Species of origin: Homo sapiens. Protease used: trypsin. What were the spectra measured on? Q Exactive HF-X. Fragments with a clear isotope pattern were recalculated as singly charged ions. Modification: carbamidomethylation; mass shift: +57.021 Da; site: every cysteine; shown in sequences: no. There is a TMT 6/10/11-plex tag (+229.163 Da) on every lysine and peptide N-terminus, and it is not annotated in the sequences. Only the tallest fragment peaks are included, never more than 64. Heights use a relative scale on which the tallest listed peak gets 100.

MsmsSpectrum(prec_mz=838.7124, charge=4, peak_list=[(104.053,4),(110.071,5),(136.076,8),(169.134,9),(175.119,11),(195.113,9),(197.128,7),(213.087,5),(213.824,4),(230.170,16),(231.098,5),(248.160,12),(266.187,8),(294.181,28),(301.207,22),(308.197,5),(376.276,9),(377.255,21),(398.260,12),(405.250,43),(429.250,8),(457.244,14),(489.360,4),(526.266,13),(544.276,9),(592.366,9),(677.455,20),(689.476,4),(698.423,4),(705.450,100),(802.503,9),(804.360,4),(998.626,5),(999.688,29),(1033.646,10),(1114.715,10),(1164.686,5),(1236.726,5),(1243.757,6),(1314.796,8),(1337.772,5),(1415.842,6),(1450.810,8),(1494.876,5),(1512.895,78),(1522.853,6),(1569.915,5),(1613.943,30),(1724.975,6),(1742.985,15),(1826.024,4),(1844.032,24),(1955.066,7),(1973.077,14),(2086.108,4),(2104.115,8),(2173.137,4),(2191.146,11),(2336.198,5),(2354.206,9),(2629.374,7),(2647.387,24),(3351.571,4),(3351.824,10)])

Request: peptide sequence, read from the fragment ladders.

The 4+ precursor ion, m/z 838.7124, has neutral mass 3350.820 Da.

y-ion ladder, read starting at the C-terminus, from H2O plus a proton (19.018):
y1 175.119: +156.101 = R
y? 999.688: +824.569 = a stretch that the mass alone does not identify
y? 1114.715: +115.027 = D
y? 1243.757: +129.042 = E
y? 1314.796: +71.039 = A
y? 1415.842: +101.046 = T
y? 1512.895: +97.053 = P
y? 1613.943: +101.048 = T
y? 1742.985: +129.042 = E
y? 1844.032: +101.047 = T
y? 1973.077: +129.045 = E
y? 2104.115: +131.038 = M
y? 2191.146: +87.031 = S
y? 2354.206: +163.060 = Y
y? 2647.387: +293.181 = a stretch that the mass alone does not identify
MH+ minus the last y ion: 704.44 = a stretch that the mass alone does not identify

From the N-terminus, the b series, with one proton (1.007) as its origin:
b1 301.207: +300.200 = A with the terminal +229.16
b2 398.260: +97.053 = P
b4 592.366: +194.106 = a gap consistent with P + P
b5 705.450: +113.084 = L/I
b6 802.503: +97.053 = P
b8 998.626: +196.123 = a gap (could be P + V, in either order)

So far the sequence reads AP[194.106 Da]LP[196.123 Da]YSMETETPTAED[824.569 Da]R, with masses in place of the unread parts. L stands for leucine or isoleucine, which have the same mass.

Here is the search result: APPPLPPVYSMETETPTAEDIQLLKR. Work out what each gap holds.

- PP: calculated 194.106, observed 194.106
- PV: calculated 196.121, observed 196.123
- IQLLK(+229.16): calculated 824.569, observed 824.569
The peptide's calculated mass is 3350.820 Da.

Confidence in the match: 99%
Labelled peaks:
m/z 175.119: y1
m/z 999.688: y6
m/z 1114.715: y7
m/z 1243.757: y8
m/z 1314.796: y9
m/z 1415.842: y10
m/z 1512.895: y11
m/z 1613.943: y12
m/z 1742.985: y13
m/z 1844.032: y14
m/z 1973.077: y15
m/z 2104.115: y16
m/z 2191.146: y17
m/z 2354.206: y18
m/z 2647.387: y21
m/z 301.207: b1
m/z 398.260: b2
m/z 592.366: b4
m/z 705.450: b5
m/z 802.503: b6
m/z 998.626: b8
m/z 1494.876: y11-H2O
m/z 1724.975: y13-H2O
m/z 1826.024: y14-H2O
m/z 1955.066: y15-H2O
m/z 2086.108: y16-H2O
m/z 2173.137: y17-H2O
m/z 2336.198: y18-H2O
m/z 2629.374: y21-H2O
m/z 677.455: a5
m/z 3351.824: precursor
m/z 169.134: internal PV-CO
m/z 195.113: internal PP
m/z 197.128: internal PV
m/z 213.087: internal ET-H2O
m/z 231.098: internal ET
m/z 294.181: internal PPV
m/z 308.197: internal PPL
m/z 405.250: internal PPPL
m/z 457.244: internal PPVY
m/z 544.276: internal PPVYS
m/z 104.053: M immonium
m/z 136.076: Y immonium
m/z 230.170: cleaved tag